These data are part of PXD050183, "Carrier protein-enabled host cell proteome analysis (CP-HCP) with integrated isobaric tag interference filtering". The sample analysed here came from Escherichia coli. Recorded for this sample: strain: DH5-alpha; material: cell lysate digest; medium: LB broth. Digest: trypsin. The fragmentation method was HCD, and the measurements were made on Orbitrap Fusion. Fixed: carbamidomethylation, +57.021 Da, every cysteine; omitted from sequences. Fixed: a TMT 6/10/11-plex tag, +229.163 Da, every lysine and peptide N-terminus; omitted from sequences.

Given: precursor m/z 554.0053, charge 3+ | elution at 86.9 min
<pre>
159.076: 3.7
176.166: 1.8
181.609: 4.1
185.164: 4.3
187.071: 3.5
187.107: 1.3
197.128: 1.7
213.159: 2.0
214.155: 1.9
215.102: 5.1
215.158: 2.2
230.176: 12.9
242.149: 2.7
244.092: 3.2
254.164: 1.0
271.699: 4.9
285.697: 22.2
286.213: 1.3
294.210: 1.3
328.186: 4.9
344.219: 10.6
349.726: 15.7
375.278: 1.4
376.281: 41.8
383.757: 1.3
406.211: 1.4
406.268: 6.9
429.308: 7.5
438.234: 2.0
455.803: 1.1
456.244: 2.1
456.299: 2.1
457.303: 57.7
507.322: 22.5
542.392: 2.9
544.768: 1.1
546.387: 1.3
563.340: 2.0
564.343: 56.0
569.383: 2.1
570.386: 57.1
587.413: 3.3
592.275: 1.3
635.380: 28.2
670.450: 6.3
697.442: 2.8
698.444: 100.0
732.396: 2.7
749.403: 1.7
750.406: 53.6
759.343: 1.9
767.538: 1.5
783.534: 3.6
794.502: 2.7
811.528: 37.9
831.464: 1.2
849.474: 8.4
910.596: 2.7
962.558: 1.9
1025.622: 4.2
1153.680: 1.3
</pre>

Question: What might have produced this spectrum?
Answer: NIIQLVDAGMK
Match probability: 0.99
Other candidates: none close

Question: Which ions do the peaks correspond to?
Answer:
int DA-28 159.076
int LV-28 185.164
int DA 187.071
int VD-28 187.107
int LV 213.159
int IQ-28 214.155
int VD 215.102
int IQ 242.149
int DAG 244.092
y(2)(2+) 254.164
b(1) 344.219
y(1) 376.281
a(2) 429.308
b(2) 457.303
y(2) 507.322
a(3) 542.392
y(3) 564.343
b(3) 570.386
y(4) 635.380
a(4) 670.450
b(4) 698.444
y(5)-18 732.396
y(5) 750.406
a(5) 783.534
b(5)-17 794.502
b(5) 811.528
y(6)-18 831.464
y(6) 849.474
b(6) 910.596
y(7) 962.558
b(7) 1025.622
b(9) 1153.680

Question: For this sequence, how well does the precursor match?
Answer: Calc. m/z 554.0004, error +8.8 ppm.

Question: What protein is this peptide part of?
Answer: 3-hydroxy-5-phosphonooxypentane-2,4-dione thiolase (lsrF, Q8XAZ1), residues 155 to 165.

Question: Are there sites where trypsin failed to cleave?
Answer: None present.